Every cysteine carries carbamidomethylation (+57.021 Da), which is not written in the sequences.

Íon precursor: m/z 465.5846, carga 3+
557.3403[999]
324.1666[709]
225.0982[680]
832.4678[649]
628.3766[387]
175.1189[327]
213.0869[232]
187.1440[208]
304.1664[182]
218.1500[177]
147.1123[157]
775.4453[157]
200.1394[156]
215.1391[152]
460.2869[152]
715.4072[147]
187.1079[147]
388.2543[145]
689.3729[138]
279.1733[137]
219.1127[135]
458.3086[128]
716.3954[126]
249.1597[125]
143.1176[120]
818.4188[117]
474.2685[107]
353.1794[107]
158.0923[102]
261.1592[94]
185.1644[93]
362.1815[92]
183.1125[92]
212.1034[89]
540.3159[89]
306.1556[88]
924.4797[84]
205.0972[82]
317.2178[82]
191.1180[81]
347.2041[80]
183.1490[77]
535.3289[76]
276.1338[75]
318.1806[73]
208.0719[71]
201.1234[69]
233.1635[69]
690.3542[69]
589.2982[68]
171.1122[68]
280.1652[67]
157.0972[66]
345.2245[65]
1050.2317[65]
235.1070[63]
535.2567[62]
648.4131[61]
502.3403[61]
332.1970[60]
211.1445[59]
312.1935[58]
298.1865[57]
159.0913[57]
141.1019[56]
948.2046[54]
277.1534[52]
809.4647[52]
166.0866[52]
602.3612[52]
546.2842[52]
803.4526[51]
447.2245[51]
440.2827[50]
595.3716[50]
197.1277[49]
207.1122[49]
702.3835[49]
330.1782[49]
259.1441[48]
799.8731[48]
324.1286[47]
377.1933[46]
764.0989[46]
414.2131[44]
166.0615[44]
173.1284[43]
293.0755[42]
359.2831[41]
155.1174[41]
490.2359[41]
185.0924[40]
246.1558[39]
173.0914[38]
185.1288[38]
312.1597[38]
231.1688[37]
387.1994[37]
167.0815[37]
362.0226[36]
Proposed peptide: SHVPNPDLFAVAK
Match probability: 99%
Competing matches: nothing close
Modified residues: none
Intensity explained: 24%
Backbone bonds with an ion: 9 of 12
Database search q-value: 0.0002
Taxon: Madurella mycetomatis
Termini: one end was not made by the enzyme
Stretches of unproven order: S1-H2, P4-N5, P6-D7
Ions assigned: y(1) at 147.1123; y(2)-H2O at 200.1394; y(2)-NH3 at 201.1234; y(2) at 218.1500; b(2) at 225.0982; b(3)-H2O at 306.1556; y(3) at 317.2178; internal FAV at 318.1806; b(3) at 324.1666; internal LFA at 332.1970; y(4) at 388.2543; internal DLFA at 447.2245; b(5) at 535.2567; y(5) at 535.3289; b(11)++ at 589.2982; y(6) at 648.4131

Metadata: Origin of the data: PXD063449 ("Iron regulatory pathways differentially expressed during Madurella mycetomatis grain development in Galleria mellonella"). Derived from Madurella mycetomatis. Recorded for this sample: strain: MM55; material: mycelia; treatment: iron limitation; time: 7 days; medium: iron-deplete yeast nitrogen base with glucose and glutamine, pH 6.5; extract: SDS lysate, FASP tryptic digest. Digestion protease: trypsin. Acquisition: HCD on Q Exactive.